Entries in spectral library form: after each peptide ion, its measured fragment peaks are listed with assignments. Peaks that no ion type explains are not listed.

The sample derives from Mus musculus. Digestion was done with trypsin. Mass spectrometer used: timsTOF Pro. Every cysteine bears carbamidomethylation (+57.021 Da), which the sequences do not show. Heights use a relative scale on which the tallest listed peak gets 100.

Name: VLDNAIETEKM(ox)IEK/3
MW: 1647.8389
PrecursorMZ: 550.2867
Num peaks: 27
230.078 2 int DN
276.156 2 y2
301.116 5 int DNA
343.158 3 int LDN
414.197 5 int LDNA
512.247 4 y8 2+
513.265 1 b5
518.263 3 y4-H2O
536.275 4 y4
664.367 5 y5
793.404 4 y6
830.460 2 y7-CH4SO
894.460 9 y7
959.499 6 y8-CH4SO
1005.491 5 y8-H2O
1023.497 11 y8
1136.592 12 y9
1207.621 13 y10
1303.636 3 y11-H2O
1321.643 21 y11
1372.688 21 y12-CH4SO
1418.669 11 y12-H2O
1436.689 100 y12
1485.773 10 y13-CH4SO
1531.767 3 y13-H2O
1549.770 54 y13
1648.850 6 prec
How sure: near certain, 99%

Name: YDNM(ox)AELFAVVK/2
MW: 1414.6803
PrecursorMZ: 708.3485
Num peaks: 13
345.250 15 y3
393.145 22 b3
399.264 20 y4-NH3
416.288 21 y4
540.172 22 b4
563.353 45 y5
569.298 30 y10 2+
699.337 23 prec-H2O 2+
699.841 71 prec-NH3 2+
805.482 71 y7
876.519 100 y8
959.555 14 y9-CH4SO
1023.569 27 y9
How sure: near certain, 99%

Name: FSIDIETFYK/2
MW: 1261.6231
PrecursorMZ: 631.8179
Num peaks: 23
235.109 2 b2
310.175 3 y2
316.151 2 int SID
342.203 1 int IDI
429.235 2 int SIDI
445.210 3 b4-H2O
457.243 6 y3
459.205 2 int DIET
463.220 13 b4
540.285 4 y4-H2O
548.307 4 a5
558.290 21 y4
576.298 2 b5
622.814 4 prec-H2O 2+
669.328 3 y5-H2O
687.334 32 y5
788.381 2 b7-H2O
800.419 35 y6
897.439 4 y7-H2O
915.446 100 y7
1028.532 44 y8
1097.552 5 y9-H2O
1115.564 33 y9
How sure: near certain, 99%